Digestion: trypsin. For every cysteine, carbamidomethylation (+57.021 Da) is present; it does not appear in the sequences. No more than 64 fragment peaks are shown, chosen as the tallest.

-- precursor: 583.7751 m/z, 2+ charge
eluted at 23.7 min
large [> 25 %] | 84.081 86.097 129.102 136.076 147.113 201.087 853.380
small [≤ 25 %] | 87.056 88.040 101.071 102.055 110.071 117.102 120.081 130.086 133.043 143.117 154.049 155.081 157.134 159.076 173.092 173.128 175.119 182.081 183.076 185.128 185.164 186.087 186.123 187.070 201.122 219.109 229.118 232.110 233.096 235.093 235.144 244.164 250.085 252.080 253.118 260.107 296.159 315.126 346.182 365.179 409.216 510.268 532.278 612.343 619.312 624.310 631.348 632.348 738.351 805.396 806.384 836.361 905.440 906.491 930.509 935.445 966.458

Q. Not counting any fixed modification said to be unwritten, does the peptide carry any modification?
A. None to report.

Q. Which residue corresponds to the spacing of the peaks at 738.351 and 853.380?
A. gap=115.029; residue=aspartate (D); residue mass=115.027

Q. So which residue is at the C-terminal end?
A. Y = tyrosine.

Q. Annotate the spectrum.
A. y1 at 182.081, y2 at 253.118, y3 at 409.216, y4 at 510.268, y5 at 624.310, y6 at 738.351, y7 at 853.380, y8 at 966.458, b2 at 201.087, y7-17 at 836.361, b2-18 at 183.076, b3-18 at 296.159, a1 at 102.055, a2 at 173.092, internal AL-28 at 157.134, internal AL at 185.128, internal LD-28 at 201.122, internal LD at 229.118, Imm-L/I at 86.097, Imm-N at 87.056, Imm-D at 88.040, Imm-Y at 136.076

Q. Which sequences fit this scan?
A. EALDNNTRAY [almost certain]

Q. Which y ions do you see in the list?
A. y1, y2, y3, y4, y5, y6, y7 and y8.

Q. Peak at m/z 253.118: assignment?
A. The signal at m/z 253.118 corresponds to y2, namely the last 2 residues (AY), charge 1+.